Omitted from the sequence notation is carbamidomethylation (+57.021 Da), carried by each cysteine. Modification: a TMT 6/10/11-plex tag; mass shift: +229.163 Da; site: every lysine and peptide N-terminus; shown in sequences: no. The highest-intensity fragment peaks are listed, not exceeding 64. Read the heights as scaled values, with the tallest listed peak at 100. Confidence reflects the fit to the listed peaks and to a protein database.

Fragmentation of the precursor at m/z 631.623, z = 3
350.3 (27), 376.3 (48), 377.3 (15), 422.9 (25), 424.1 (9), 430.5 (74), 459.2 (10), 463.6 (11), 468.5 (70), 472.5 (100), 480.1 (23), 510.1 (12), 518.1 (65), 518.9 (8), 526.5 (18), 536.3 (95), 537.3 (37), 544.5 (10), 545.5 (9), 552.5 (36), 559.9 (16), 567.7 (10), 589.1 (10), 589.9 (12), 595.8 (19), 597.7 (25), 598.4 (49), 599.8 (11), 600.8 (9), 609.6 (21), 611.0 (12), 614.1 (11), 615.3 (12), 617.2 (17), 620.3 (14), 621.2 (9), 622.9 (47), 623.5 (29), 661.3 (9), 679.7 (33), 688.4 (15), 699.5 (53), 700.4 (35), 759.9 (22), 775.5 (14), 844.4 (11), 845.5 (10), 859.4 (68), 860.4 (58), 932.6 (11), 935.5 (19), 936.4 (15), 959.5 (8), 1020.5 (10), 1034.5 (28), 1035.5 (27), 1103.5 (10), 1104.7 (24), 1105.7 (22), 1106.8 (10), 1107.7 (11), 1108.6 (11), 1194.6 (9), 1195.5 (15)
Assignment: GENMNCVCYCK
Match probability: 0.99
Chemical formula: C71[13C]8H127N19[15N]2O24S4
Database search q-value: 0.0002
Protein's organism: Homo sapiens
Precursor neutral mass: 1891.847 Da
Order taken from the database: G1-M4
Labelled peaks:
  350.3 y3²⁺
  376.3 y1
  377.3 y1 M+1
  430.5 y4²⁺
  468.5 b6²⁺
  480.1 y5²⁺
  518.1 b7²⁺
  536.3 y2
  537.3 y2 M+1
  559.9 y6²⁺
  597.7 b8²⁺
  661.3 b4
  679.7 b9²⁺
  699.5 y3
  775.5 b5
  859.4 y4
  935.5 b6
  1034.5 b7
  1194.6 b8

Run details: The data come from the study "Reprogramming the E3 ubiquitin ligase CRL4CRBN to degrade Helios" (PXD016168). Species: Homo sapiens. Experimental condition: run type: fraction series; strain: Jurkat; material: cells; health: T-cell acute lymphoblastic leukemia cell line; time: 4 hours; tmt channels: vehicle (DMSO) x3, ALV1 1 µM, ALV2 1 µM; fraction: 16. The peptides come from proteins digested with trypsin. How were the spectra acquired? On Orbitrap Fusion Lumos, using CID. MS2 resolution: low (0.5 m/z tolerance).